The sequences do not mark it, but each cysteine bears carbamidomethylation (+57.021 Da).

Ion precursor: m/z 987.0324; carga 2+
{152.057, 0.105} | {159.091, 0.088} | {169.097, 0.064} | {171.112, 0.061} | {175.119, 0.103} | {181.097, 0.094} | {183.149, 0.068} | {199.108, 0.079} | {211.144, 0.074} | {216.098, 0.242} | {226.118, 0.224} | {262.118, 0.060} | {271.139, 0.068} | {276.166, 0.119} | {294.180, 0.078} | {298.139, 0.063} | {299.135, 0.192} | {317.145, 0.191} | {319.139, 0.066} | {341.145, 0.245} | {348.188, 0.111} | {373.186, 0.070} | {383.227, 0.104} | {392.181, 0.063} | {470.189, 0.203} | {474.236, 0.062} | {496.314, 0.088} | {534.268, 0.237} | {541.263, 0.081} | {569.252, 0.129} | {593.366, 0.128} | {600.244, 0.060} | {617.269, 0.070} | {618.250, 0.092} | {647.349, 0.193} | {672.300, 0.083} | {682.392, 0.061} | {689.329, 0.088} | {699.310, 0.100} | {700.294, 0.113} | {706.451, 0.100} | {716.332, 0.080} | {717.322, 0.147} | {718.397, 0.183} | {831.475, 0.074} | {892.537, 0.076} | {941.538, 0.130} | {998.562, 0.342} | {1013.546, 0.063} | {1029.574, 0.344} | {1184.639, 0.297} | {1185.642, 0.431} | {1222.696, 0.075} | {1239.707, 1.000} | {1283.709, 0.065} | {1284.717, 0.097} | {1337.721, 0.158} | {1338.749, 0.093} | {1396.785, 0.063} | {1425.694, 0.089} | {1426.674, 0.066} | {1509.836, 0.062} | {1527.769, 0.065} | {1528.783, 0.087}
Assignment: TNTFNGVPLPTIALWNSK, very strong, 99%
Modifications: none
Source protein: Carboxynorspermidine/carboxyspermidine decarboxylase (nspC, Q5LVU5)
Species: Ruegeria pomeroyi
Interpreted peaks: 159.091 -> immonium W | 216.098 -> b2 | 271.139 -> internal NGV | 299.135 -> b3-18 | 317.145 -> b3 | 319.139 -> internal FNG | 348.188 -> y3 | 383.227 -> internal PTIA | 496.314 -> internal PTIAL | 534.268 -> y4 | 593.366 -> internal PLPTIA | 617.269 -> b6-18 | 618.250 -> b6-17 | 647.349 -> y5 | 682.392 -> internal PTIALW | 716.332 -> b7-18 | 717.322 -> b7-17 | 718.397 -> y6 | 831.475 -> y7 | 1029.574 -> y9 | 1222.696 -> y11-17 | 1239.707 -> y11 | 1509.836 -> y14

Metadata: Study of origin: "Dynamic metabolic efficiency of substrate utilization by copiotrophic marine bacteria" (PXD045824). The study's record names Alteromonas macleodii and Ruegeria pomeroyi DSS-3. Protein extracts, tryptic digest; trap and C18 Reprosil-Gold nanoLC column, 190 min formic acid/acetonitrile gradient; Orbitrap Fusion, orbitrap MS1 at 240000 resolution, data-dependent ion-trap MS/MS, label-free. The sample: strain: DSS-3; material: cells; medium: glucose + acetate. Protein cleavage by trypsin. The measurements were made on Orbitrap Fusion.